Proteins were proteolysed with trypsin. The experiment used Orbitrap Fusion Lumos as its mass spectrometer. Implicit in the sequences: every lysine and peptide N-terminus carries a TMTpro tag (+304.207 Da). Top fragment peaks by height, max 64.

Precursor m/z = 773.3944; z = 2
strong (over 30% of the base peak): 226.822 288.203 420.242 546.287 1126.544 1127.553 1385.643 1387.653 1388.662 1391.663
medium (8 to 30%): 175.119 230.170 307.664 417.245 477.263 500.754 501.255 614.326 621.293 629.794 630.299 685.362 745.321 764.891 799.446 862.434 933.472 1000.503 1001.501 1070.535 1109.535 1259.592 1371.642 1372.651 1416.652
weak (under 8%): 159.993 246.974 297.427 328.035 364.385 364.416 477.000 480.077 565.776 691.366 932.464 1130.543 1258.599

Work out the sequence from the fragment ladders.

The precursor is at m/z 773.3944, its charge is 2+, and its neutral mass is 1544.774 Da.

y ladder from the C-terminus, baseline water + proton = 19.018:
y1 175.119: +156.101 = R
y2 288.203: +113.084 = L/I
y3 417.245: +129.042 = E
y4 546.287: +129.042 = E
y? 932.464: +386.177 = an open gap
y? 1126.544: +194.080 = tentatively G + H, order unknown
Gap between the last y ion and the whole peptide (MH+): 419.24 = D with the terminal +304.21

b series, N-terminal residue first, counted from a proton (1.007):
b1 420.242: +419.235 = D with the terminal +304.21
b2 477.263: +57.021 = G
b3 614.326: +137.063 = H
b4 685.362: +71.036 = A
b? 1000.503: +315.141 = tentatively E + W, order unknown
b? 1258.599: +258.096 = perhaps E + E
Step from the final b ion to the whole peptide (MH+ - H2O): 269.17 = tentatively L/I + R, order unknown

The steps fix DGHA[315.141 Da]EELR, where a mass stands for residues that they leave open. I and L are not distinguished.

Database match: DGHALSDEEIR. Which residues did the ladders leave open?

315.141 = LSD (calculated 315.143)
The whole peptide comes to 1544.776 Da, against 1544.774 measured.

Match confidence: 99%
Identified fragments:
- y1, 175.12
- y2, 288.20
- y3, 417.25
- b1, 420.24
- b2, 477.26
- b7²⁺, 500.75
- y4, 546.29
- b3, 614.33
- b9²⁺, 629.79
- b9²⁺ 13C, 630.30
- b4, 685.36
- p-NH3²⁺, 764.89
- y8, 932.46
- b7, 1000.50
- y10-NH3, 1109.54
- y10, 1126.54
- b9, 1258.60